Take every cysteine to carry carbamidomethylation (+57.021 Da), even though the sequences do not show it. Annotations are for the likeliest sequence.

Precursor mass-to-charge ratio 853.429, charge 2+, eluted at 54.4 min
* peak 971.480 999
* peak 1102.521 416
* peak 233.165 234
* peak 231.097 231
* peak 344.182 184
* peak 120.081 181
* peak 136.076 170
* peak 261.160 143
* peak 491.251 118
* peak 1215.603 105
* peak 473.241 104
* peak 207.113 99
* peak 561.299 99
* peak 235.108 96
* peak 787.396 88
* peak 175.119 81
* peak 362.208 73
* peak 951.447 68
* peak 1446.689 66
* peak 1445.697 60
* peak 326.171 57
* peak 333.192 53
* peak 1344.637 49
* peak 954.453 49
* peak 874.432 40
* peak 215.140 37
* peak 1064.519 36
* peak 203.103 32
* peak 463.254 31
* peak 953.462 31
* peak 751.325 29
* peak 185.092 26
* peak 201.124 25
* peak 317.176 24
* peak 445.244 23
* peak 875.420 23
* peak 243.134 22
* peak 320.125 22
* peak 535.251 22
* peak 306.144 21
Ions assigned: 175.119: y1 +R | 561.299: y5 | 787.396: y7 +PE | 874.432: y8 +S | 971.480: y9 +P | 1102.521: y10 +M | 1215.603: y11 +I | 1344.637: y12 +E | 1445.697: y13 +T | 261.160: b2 +FI | 362.208: b3 +T | 491.251: b4 +E | 953.462: y9-H2O | 954.453: y9-NH3 | 473.241: b4-H2O | 233.165: a2 | 463.254: a4 | 185.092: PS internal | 201.124: SL internal | 203.103: TE-CO internal | 215.140: IT internal | 231.097: TE internal | 243.134: EI internal | 326.171: ITE-H2O internal | 344.182: ITE internal | 120.081: imm(F) | 1446.689: y13 13C
ID: FITEIMPSPEGSLER
Match confidence: 99%
Modified residues: none | Matched intensity: 84% | Bond coverage: 9 of 14 | Protein: Elongation factor G (TPE_1984, S6A120) | Observed mass: 1704.843 Da

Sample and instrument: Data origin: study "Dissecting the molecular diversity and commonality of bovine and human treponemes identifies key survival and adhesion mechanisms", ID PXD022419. Recorded for this sample: organism: Treponema pedis; material: cell pellet. The enzyme used for digestion was trypsin. Measured on Q Exactive.